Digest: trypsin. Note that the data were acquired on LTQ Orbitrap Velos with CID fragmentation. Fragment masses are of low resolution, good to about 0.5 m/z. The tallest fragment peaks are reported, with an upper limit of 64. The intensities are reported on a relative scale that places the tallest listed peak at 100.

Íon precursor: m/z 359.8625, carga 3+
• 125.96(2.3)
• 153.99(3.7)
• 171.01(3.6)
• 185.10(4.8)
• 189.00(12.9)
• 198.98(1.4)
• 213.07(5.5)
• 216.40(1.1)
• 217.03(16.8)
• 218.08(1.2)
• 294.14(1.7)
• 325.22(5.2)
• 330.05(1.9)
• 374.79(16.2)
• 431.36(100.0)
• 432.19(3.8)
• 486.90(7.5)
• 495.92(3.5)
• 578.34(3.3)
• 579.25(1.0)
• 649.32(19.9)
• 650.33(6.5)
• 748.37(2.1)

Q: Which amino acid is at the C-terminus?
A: Lysine, symbol K.

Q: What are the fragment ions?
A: 294.14 -> y2 +FK, 578.34 -> y4 +FH, 649.32 -> y5 +A, 325.22 -> y5^2, 748.37 -> y6 +V, 374.79 -> y6^2, 431.36 -> y7^2 +I, 495.92 -> y8^2 +E, 217.03 -> b2 +SE, 486.90 -> y8-18^2, 189.00 -> a2, 579.25 -> y4 isotope, 650.33 -> y5 isotope

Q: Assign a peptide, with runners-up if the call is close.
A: {"SEIVAFHFK": "99%"}

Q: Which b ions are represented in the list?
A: b2.

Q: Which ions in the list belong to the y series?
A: y2, y4, y5, y6, y7 and y8.

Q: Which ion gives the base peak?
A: The peak at m/z 431.36 comes from y7^2, that is, the last 7 residues (IVAFHFK), charge 2+.